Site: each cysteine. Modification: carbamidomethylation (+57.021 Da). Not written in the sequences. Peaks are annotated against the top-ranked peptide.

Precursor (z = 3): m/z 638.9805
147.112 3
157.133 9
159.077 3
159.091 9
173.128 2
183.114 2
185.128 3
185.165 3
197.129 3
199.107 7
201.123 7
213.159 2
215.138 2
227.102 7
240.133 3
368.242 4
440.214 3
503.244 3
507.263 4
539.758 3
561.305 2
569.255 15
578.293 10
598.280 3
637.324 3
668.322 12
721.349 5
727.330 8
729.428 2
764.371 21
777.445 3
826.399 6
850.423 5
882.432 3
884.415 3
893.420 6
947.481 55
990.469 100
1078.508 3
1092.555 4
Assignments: 147.112: y1, 507.263: y4, 578.293: y5, 764.371: y6, 893.420: y7, 990.469: y8, 159.077: b2, 598.280: b7, 727.330: b8, 826.399: b9, 197.129: VP internal, 199.107: PE-28 internal, 227.102: PE internal, 240.133: PAA internal, 440.214: PAAAE internal, 569.255: PAAAEE internal, 159.091: imm W
Candidate: ASPAAAEEVVPEWASCLK, probability 99%
Modifications: only the fixed ones
Elemental formula: C84H131N21O28S
Calculated mass: 1913.9193 Da
Precursor mass error: +0.2 ppm
Matched intensity: 60%
Bonds covered: 10 of 17
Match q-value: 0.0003
From protein: Synaptopodin (SYNPO, Q8N3V7)
Residues: 684-701
Measured neutral mass: 1913.920 Da
Residues the ladder does not order: A1-S2, P3-E7, S15-L17

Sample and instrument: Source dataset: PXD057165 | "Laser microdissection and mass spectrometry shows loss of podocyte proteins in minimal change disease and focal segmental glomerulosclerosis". Species sampled: Homo sapiens. FFPE kidney sections on PEN slides, deparaffinized; glomeruli laser-microdissected; proteins extracted by heating at 98°C in Tris/zwittergent, reduced with TCEP, alkylated with iodoacetamide, digested with trypsin/LysC; label-free LC-MS/MS on Q Exactive. Recorded for this sample: material: kidney glomeruli (laser-microdissected, FFPE biopsy); clinical group: control (time zero kidney transplant). The enzyme used for digestion was trypsin. Which instrument? Q Exactive.